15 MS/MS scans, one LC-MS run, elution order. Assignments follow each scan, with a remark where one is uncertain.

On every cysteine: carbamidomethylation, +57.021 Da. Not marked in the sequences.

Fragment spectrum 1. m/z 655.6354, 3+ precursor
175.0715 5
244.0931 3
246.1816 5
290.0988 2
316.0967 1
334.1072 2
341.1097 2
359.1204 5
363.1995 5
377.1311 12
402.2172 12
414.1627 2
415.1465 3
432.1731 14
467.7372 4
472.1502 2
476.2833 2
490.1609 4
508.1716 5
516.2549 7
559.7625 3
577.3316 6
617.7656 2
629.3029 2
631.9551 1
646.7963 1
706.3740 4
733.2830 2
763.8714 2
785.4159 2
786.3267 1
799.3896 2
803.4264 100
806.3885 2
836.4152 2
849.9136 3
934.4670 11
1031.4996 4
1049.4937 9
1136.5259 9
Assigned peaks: y(2) at 246.1816 | y(7) at 806.3885 | y(9) at 1031.4996 | y(9)++ at 516.2549 | y(11)++ at 629.3029 | y(17)+++ at 631.9551 | y(14)-H3PO4++ at 763.8714 | y(15)-H3PO4++ at 799.3896 | y(16)-H3PO4++ at 849.9136 | b(9)-H3PO4 at 836.4152
Rank 1: APTASLS(+79.97)PEPQDSKDDVK (60%) or APTAS(+79.97)LSPEPQDSKDDVK (25%)
The site of the modification is ambiguous.

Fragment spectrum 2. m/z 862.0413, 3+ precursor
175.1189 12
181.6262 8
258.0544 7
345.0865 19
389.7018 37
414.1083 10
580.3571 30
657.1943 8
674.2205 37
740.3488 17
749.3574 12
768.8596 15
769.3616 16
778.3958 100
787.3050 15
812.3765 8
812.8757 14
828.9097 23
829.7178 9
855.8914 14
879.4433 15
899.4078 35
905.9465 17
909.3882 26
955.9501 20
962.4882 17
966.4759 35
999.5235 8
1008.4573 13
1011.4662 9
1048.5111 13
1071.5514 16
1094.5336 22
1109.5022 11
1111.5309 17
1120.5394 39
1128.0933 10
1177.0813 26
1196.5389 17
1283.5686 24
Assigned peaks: y(7) at 749.3574 | y(8) at 909.3882 | y(9) at 1008.4573 | y(10) at 1109.5022 | y(11) at 1196.5389 | y(12) at 1283.5686 | y(14)++ at 740.3488 | y(15)++ at 768.8596 | y(16)++ at 812.3765 | y(17)++ at 855.8914 | y(18)++ at 899.4078 | y(19)++ at 955.9501 | b(2) at 258.0544 | b(3) at 345.0865 | b(6) at 674.2205 | b(7) at 787.3050 | y(20)-NH3++ at 1011.4662 | b(4)-H2O at 414.1083 | b(6)-NH3 at 657.1943 | y(15)++ 13C at 769.3616 | y(16)++ 13C at 812.8757
Rank 1: CN(-17.03)SSNQLSSSGPVSSTVCSGSAYHK (70%)

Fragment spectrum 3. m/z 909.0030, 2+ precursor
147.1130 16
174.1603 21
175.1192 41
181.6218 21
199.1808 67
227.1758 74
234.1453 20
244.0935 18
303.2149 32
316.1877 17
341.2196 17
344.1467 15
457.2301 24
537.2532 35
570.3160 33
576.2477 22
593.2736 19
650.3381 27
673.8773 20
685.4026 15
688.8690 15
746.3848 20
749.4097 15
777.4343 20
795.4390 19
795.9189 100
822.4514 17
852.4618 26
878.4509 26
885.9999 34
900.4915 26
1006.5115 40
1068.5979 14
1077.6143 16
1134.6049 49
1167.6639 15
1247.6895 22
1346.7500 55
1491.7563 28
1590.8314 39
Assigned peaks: y(1) at 147.1130 | y(2) at 234.1453 | y(5) at 537.2532 | y(6) at 650.3381 | y(7) at 749.4097 | y(8) at 878.4509 | y(9) at 1006.5115 | y(10) at 1134.6049 | y(11) at 1247.6895 | y(12)++ at 688.8690 | y(13) at 1491.7563 | y(13)++ at 746.3848 | y(14) at 1590.8314 | y(14)++ at 795.9189 | y(15)++ at 852.4618 | b(2) at 227.1758 | b(5) at 570.3160 | b(9) at 1068.5979 | b(10) at 1167.6639 | a(2) at 199.1808 | prec-NH3++ at 900.4915 | internal VDE at 344.1467 | internal IVDE at 457.2301
Rank 1: IIVDELKQEVIS(+27.99)TSSK (35%) or IIVDELKQEVISTS(+27.99)SK (35%) or IIVDELKQEVIST(+27.99)SSK (20%)
The site of the modification is ambiguous.

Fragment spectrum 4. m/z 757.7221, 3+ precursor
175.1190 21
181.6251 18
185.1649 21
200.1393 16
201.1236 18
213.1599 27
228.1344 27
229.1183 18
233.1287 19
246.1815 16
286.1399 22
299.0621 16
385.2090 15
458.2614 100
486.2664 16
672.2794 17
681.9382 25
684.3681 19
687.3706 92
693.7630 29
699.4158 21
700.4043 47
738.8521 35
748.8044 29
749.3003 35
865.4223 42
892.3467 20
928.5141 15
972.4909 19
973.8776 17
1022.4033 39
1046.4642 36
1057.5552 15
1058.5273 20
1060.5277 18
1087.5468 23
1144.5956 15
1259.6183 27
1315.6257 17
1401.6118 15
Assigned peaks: y(4) at 486.2664 | y(6) at 684.3681 | y(13)++ at 738.8521 | y(16)++ at 865.4223 | y(18)++ at 972.4909 | b(2) at 229.1183 | a(2) at 201.1236
Rank 1: LDVTLGPVPEVSETQPTPQNK with a sodium ion in place of a proton (+21.982 Da) (unlocalised) (40%)

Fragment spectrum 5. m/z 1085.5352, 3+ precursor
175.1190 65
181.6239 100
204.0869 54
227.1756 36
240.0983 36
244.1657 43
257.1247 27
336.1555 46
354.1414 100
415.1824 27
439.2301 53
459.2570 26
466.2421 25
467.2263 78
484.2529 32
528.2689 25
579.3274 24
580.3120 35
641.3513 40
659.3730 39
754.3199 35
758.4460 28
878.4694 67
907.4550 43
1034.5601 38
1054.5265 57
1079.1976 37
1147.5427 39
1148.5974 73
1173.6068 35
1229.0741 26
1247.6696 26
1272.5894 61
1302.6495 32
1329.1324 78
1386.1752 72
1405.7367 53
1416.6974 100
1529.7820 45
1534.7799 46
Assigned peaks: y(1) at 175.1190 | y(8) at 878.4694 | y(10) at 1034.5601 | y(11) at 1148.5974 | y(12) at 1247.6696 | y(14) at 1405.7367 | y(15) at 1534.7799 | y(22)++ at 1147.5427 | y(23)++ at 1229.0741 | y(24)++ at 1272.5894 | y(25)++ at 1329.1324 | b(2) at 257.1247 | b(4) at 484.2529 | b(2)-NH3 at 240.0983 | b(3)-NH3 at 354.1414 | b(4)-H2O at 466.2421 | b(4)-NH3 at 467.2263 | b(5)-H2O at 579.3274 | b(5)-NH3 at 580.3120 | prec-H2O+++ at 1079.1976 | internal LI at 227.1756
Rank 1: QQNLILSYAEDETDVEGTVNGVTQTSTGKR isolated at M+1 (90%)
PTMs: none
Intensity explained: 53%
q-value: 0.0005

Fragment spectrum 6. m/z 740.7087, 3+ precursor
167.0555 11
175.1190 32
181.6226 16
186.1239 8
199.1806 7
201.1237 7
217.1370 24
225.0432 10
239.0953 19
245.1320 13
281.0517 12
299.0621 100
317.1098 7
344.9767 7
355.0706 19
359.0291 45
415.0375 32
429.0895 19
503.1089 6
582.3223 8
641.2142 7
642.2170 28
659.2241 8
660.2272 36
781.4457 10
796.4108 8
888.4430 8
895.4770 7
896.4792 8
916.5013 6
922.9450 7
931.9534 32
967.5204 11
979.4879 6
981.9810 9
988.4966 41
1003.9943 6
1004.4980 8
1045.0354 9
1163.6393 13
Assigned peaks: y(16)++ at 888.4430 | y(17)++ at 931.9534 | y(18)++ at 988.4966 | y(19)++ at 1045.0354 | b(2) at 245.1320 | y(17)-H2O++ at 922.9450 | y(18)-H2O++ at 979.4879 | a(2) at 217.1370
Rank 1: MLISSEDVLHSWAVPSLGLK, carrying a calcium ion in place of two protons (+37.947 Da) at an undetermined site (40%)

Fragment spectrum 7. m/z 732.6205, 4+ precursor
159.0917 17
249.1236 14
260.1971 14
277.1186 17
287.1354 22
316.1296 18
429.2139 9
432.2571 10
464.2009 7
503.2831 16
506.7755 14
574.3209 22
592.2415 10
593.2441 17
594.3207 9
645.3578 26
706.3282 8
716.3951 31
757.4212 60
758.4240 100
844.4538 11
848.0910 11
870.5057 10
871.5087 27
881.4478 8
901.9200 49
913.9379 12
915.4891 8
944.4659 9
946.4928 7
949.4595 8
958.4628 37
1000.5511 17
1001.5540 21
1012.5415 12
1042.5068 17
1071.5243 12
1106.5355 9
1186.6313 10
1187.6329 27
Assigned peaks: y(2) at 260.1971 | y(5) at 503.2831 | y(6) at 574.3209 | y(7) at 645.3578 | y(8) at 716.3951 | y(9) at 844.4538 | y(10) at 915.4891 | y(11) at 1012.5415 | y(11)++ at 506.7755 | y(21)++ at 1071.5243 | b(3) at 287.1354
Rank 1: TGQVGVMLPEVQLPEGELPAQAAAGADLK and a calcium ion in place of two protons (+37.947 Da), position not fixed by the fragments (40%)

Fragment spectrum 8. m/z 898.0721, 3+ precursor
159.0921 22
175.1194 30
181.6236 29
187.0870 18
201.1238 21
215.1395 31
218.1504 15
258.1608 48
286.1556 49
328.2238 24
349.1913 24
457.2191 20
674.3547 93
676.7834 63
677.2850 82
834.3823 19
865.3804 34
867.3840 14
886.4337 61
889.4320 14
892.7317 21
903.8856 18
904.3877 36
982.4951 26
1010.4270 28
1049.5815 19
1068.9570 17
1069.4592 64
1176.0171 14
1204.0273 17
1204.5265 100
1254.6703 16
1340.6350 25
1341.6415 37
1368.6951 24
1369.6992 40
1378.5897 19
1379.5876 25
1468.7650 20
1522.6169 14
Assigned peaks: y(2) at 218.1504 | y(3) at 349.1913 | y(6) at 674.3547 | y(8) at 886.4337 | y(12) at 1340.6350 | y(19)++ at 1068.9570 | y(22)++ at 1204.0273 | b(2) at 286.1556 | b(4) at 457.2191 | y(2)-NH3 at 201.1238 | a(2) at 258.1608 | Imm-W at 159.0921 | y(12) 13C at 1341.6415
Rank 1: VWGNVGTVEWADPIEDPDPEVMAK with a calcium ion in place of two protons (+37.947 Da) (unlocalised) (40%)

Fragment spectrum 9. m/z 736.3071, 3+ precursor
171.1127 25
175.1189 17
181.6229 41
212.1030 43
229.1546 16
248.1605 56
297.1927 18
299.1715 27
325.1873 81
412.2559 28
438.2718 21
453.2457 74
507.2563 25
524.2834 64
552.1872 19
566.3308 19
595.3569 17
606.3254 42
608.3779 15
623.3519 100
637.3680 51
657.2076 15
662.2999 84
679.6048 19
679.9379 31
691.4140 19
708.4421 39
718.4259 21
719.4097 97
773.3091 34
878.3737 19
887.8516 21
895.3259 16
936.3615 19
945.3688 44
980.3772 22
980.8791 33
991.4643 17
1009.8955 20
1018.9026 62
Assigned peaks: y(2) at 248.1605 | y(6) at 662.2999 | y(8) at 878.3737 | y(9) at 991.4643 | y(15)++ at 887.8516 | y(16)++ at 945.3688 | y(17)++ at 1018.9026 | y(17)+++ at 679.6048 | b(2) at 171.1127 | y(17)-H2O++ at 1009.8955 | y(17)+++ 13C at 679.9379
Rank 1: GLFDEEMNEILTDPSDDTK with a calcium ion in place of two protons (+37.947 Da) (unlocalised) (40%)

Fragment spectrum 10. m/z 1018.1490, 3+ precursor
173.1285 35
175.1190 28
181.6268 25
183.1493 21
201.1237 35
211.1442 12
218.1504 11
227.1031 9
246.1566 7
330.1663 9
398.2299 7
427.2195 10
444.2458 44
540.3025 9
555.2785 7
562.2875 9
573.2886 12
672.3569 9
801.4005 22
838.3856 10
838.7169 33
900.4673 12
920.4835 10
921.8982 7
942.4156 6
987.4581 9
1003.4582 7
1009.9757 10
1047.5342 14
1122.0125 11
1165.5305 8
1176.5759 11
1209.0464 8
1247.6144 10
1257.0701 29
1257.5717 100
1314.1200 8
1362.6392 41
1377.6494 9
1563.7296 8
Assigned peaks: y(2) at 218.1504 | y(4) at 444.2458 | y(5) at 573.2886 | y(6) at 672.3569 | y(7) at 801.4005 | y(8) at 900.4673 | y(9) at 1047.5342 | y(10) at 1176.5759 | y(11) at 1247.6144 | y(24)++ at 1257.0701 | b(2) at 201.1237 | b(3) at 330.1663 | b(4) at 427.2195 | b(5) at 540.3025 | y(5)-H2O at 555.2785 | a(2) at 173.1285 | internal PL-CO at 183.1493 | internal PL at 211.1442 | internal EP at 227.1031
Rank 1: SLEPLPSSGPDFGALGEEAEFVEVEPEAK with a sodium ion in place of a proton (+21.982 Da); the site is not settled (90%)

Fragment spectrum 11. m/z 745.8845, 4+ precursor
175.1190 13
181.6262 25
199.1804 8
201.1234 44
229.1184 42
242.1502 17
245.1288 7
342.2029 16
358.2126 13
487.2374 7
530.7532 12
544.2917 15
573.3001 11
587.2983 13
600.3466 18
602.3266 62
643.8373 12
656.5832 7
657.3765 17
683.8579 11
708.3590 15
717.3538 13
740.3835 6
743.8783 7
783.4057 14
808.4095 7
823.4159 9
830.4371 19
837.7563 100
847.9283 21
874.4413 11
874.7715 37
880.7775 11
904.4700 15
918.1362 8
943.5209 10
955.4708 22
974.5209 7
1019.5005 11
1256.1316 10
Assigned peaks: y(1) at 175.1190 | y(6) at 602.3266 | y(7) at 717.3538 | y(8) at 830.4371 | y(9) at 943.5209 | y(14)++ at 683.8579 | y(16)++ at 783.4057 | y(17)++ at 847.9283 | y(18)++ at 904.4700 | y(25)++ at 1256.1316 | y(25)+++ at 837.7563 | y(27)+++ at 918.1362 | b(2) at 229.1184 | b(3) at 342.2029 | b(20)++ at 1019.5005 | a(2) at 201.1234 | internal LQ at 242.1502
Rank 1: DLLQPDVAVALLEAQAGTGHIIDPATSAR with a calcium ion in place of two protons (+37.947 Da) (unlocalised) (40%)

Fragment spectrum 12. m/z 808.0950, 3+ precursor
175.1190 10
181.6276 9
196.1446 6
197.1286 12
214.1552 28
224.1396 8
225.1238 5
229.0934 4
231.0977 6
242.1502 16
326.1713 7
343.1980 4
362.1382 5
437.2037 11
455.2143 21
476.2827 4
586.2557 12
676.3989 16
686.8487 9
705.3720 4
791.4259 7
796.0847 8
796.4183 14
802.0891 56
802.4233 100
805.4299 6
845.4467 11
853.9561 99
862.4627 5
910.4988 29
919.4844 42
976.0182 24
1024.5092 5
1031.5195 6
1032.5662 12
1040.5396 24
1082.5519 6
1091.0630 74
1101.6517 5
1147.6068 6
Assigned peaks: no assignments
Rank 1: unidentified

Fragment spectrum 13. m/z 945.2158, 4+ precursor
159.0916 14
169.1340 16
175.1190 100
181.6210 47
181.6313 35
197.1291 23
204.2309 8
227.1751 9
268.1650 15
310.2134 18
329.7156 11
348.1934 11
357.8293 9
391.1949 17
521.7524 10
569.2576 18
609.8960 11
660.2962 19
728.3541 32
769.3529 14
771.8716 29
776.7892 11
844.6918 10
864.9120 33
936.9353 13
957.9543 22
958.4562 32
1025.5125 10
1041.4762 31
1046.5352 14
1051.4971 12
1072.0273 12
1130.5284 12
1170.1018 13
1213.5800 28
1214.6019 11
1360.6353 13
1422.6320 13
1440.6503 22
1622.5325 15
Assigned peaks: y(1) at 175.1190 | y(3) at 391.1949 | y(6) at 660.2962 | y(9) at 1041.4762 | y(13)++ at 728.3541 | y(14)++ at 771.8716 | y(15)++ at 864.9120 | y(16)++ at 957.9543 | b(6) at 569.2576 | b(15) at 1440.6503 | b(15)-H2O at 1422.6320 | internal PV-CO at 169.1340 | internal PV at 197.1291 | internal LL at 227.1751 | internal PGL at 268.1650 | internal LPV at 310.2134 | Imm-W at 159.0916 | y(16)++ 13C at 958.4562
Rank 1: GPESPTPGSTETADLPVLLWWSPGLFPHFPGDSER isolated at M+1 (90%)
PTMs: none
Intensity explained: 59%
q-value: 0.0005

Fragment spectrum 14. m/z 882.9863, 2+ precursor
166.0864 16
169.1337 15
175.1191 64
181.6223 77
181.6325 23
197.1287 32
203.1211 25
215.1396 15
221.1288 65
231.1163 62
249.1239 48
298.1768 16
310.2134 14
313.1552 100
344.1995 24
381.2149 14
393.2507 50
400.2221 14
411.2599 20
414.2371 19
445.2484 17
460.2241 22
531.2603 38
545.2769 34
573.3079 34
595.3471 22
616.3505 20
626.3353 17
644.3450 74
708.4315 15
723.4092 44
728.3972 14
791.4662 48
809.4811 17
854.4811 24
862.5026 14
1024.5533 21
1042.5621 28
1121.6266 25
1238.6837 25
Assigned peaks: y(1) at 166.0864 | y(2) at 313.1552 | y(6) at 723.4092 | y(10) at 1121.6266 | b(2) at 231.1163 | b(3) at 344.1995 | b(4) at 445.2484 | b(6) at 573.3079 | b(7) at 644.3450 | b(9) at 854.4811 | b(11) at 1042.5621 | b(13) at 1238.6837 | b(7)-H2O at 626.3353 | a(2) at 203.1211 | a(7) at 616.3505 | internal PV-CO at 169.1337 | internal PV at 197.1287 | internal IT at 215.1396 | internal TF-CO at 221.1288 | internal TF at 249.1239 | internal PIS at 298.1768 | internal PVL at 310.2134 | internal TPVL at 411.2599 | internal PISTPV at 595.3471
Rank 1: VMITGAAPISTPVLTFF (99%)
PTMs: none
Intensity explained: 62%
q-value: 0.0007
Protein: Long-chain-fatty-acid--CoA ligase (Acsl5, A0A8C2MK35)

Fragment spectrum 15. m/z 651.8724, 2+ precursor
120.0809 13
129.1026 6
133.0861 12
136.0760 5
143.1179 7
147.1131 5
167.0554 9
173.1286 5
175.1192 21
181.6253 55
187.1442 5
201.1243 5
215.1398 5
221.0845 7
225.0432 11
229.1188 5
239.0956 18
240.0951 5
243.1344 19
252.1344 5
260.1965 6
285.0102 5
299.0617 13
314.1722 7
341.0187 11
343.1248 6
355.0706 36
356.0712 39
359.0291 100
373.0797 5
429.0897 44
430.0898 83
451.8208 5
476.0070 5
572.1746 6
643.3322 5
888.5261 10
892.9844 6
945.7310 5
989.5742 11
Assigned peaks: y(1) at 147.1131 | y(2) at 260.1965 | y(8) at 888.5261 | y(9) at 989.5742 | b(2) at 243.1344 | b(3) at 314.1722 | b(6) at 643.3322 | y(1)-H2O at 129.1026 | a(2) at 215.1398
Rank 1: (+27.99)-TLATDILMGVLK (30%) or T(+27.99)LATDILMGVLK (10%)
The site of the modification is ambiguous.

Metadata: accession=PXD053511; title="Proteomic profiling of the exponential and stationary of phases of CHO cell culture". The sample material stems from Cricetulus griseus. The proteins had been digested by trypsin. The instrument in this experiment was Orbitrap Eclipse; ions were fragmented by HCD.